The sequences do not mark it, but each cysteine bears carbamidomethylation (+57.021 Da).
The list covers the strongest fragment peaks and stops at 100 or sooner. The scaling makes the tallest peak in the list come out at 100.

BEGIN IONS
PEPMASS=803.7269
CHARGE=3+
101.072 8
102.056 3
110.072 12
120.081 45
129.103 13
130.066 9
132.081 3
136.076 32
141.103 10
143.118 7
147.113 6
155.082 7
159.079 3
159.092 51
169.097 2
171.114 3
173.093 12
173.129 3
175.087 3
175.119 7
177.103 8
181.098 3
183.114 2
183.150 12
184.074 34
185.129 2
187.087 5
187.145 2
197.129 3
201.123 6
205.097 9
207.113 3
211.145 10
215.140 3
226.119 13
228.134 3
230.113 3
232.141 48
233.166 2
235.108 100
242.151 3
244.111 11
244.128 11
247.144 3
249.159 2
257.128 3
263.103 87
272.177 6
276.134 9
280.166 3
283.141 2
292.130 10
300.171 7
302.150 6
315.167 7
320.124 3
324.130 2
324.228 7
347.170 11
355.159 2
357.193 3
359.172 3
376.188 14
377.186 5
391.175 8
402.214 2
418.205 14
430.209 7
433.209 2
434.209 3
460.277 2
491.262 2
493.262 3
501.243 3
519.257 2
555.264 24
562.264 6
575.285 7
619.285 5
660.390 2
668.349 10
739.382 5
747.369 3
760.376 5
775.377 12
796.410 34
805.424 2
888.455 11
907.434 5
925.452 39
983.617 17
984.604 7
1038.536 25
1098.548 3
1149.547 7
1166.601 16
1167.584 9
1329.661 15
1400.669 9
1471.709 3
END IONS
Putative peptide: DFLWGFATAAYQIEGAIHADGR (almost certain)
PTMs: none; Calculated monoisotopic mass: 2408.1549 Da; Precursor mass error: +1.6 ppm; Explained intensity: 70%; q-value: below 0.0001; Protein match: beta-glucosidase (gh1-1, U9W8B8); Species: Neurospora crassa; Residues the ladder does not order: D1-F2, F6-T8
Fragment ions: 101.072: imm. Q | 102.056: imm. E | 110.072: imm. H | 120.081: imm. F | 136.076: imm. Y | 155.082: internal-AT-H2O | 159.092: imm. W | 173.093: internal-AT | 175.119: y1 | 177.103: internal-GF-CO | 185.129: internal-AI | 205.097: internal-GF | 226.119: internal-ATA-H2O | 232.141: y2 | 235.108: a2 | 242.151: internal-QI | 244.128: internal-ATA | 263.103: b2 | 272.177: internal-LW-CO | 276.134: internal-GFA | 292.130: internal-YQ | 300.171: internal-LW | 315.167: internal-ATAA | 324.130: internal-HAD | 347.170: y3 | 357.193: internal-LWG | 376.188: b3 | 391.175: internal-WGF | 418.205: y4 | 555.264: y5 | 562.264: b4 | 575.285: y11-NH3(2+) | 619.285: b5 | 668.349: y6 | 739.382: y7 | 796.410: y8 | 907.434: y9-H2O | 925.452: y9 | 1038.536: y10 | 1166.601: y11 | 1329.661: y12 | 1471.709: y14

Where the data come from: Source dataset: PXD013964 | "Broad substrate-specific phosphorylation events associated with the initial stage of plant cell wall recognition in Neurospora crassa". Organism(s): Neurospora crassa. Sample conditions: strain: FGSC 2489; genotype: wild type; medium: Vogel's salts, pre-grown on 2% sucrose; treatment: cellobiose; dose: 0.5%; time: 2 minute. Protease: trypsin. Instrument used: Q Exactive.